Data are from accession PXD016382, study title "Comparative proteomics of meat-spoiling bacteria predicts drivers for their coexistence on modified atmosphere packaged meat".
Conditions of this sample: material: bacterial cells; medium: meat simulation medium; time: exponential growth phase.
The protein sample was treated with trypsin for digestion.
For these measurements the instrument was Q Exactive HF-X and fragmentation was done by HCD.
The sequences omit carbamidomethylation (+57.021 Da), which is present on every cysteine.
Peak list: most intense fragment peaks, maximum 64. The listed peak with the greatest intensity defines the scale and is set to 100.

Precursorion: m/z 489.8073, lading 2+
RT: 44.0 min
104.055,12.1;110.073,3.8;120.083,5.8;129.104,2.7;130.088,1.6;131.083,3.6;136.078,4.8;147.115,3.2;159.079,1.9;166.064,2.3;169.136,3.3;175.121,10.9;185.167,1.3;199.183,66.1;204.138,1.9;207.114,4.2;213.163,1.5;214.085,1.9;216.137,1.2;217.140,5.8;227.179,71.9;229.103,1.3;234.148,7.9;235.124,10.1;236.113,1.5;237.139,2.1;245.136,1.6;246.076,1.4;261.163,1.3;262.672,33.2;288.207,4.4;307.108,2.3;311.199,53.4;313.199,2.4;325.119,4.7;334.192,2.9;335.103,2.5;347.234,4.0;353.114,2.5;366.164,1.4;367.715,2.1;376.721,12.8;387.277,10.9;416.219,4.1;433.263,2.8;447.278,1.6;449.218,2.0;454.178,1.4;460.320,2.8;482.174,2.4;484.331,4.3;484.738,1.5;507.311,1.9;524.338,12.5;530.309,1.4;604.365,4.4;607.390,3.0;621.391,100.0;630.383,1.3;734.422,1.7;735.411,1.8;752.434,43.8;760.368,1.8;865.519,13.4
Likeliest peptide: ILMPHVIR
Match confidence: 99%
Competing matches: none
Molecular formula: C45H79N13O9S; Error: +15.9 ppm; Bonds covered: 7 of 7; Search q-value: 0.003; Observed mass: 977.600 Da; Order taken from the database: none
Assignments:
175.12	y1
288.21	y2
387.28	y3
524.34	y4
262.67	y4^2+
621.39	y5
311.20	y5^2+
752.43	y6
376.72	y6^2+
865.52	y7
433.26	y7^2+
227.18	b2
507.31	y4-NH3
604.37	y5-NH3
735.41	y6-NH3
199.18	a2
185.17	internal VI-CO
213.16	internal VI
217.14	internal LM-CO
229.10	internal MP
235.12	internal PH
237.14	internal HV
245.14	internal LM
334.19	internal PHV
366.16	internal MPH
447.28	internal PHVI
104.06	Imm-M
110.07	Imm-H